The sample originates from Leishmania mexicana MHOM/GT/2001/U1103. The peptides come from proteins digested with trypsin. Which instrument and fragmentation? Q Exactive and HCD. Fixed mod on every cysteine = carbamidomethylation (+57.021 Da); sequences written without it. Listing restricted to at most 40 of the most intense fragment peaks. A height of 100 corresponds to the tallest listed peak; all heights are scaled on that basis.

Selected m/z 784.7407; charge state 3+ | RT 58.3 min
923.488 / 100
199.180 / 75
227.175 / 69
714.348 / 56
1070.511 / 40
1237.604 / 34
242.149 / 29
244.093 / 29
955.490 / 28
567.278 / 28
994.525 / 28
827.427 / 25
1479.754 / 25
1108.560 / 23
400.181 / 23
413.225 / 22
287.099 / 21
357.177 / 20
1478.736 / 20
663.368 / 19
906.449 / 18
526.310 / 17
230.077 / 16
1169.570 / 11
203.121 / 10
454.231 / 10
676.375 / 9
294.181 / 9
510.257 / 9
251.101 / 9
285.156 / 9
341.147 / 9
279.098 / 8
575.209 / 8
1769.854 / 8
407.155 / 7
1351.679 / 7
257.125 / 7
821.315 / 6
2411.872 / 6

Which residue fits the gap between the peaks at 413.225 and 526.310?
The interval measures 113.085 and matches leucine or isoleucine (L/I), residue mass 113.084.

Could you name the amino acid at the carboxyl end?
R, that is, arginine.

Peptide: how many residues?
Length: 20 residues.

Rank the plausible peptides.
LLLQDYQGALENAPYHLTHR
Match probability: 0.99

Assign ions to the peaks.
y3 = 413.225 | y4 = 526.310 | y5 = 663.368 | y7 = 923.488 | y8 = 994.525 | y9 = 1108.560 | y10 = 1237.604 | y13 = 1478.736 | y15 = 1769.854 | b2 = 227.175 | y7-NH3 = 906.449 | a2 = 199.180 | LQ internal = 242.149 | QD internal = 244.093 | DY-CO internal = 251.101 | QGA internal = 257.125 | DY internal = 279.098 | LQD internal = 357.177 | QDY internal = 407.155
Apparently also in the isolation window: LGNDVDGAIFGSEFK (2+), giving b3 = 285.156 | y2 = 294.181 | b4 = 400.181 | y4 = 510.257 | y5 = 567.278 | y6 = 714.348 | y7 = 827.427 | y9 = 955.490 | y10 = 1070.511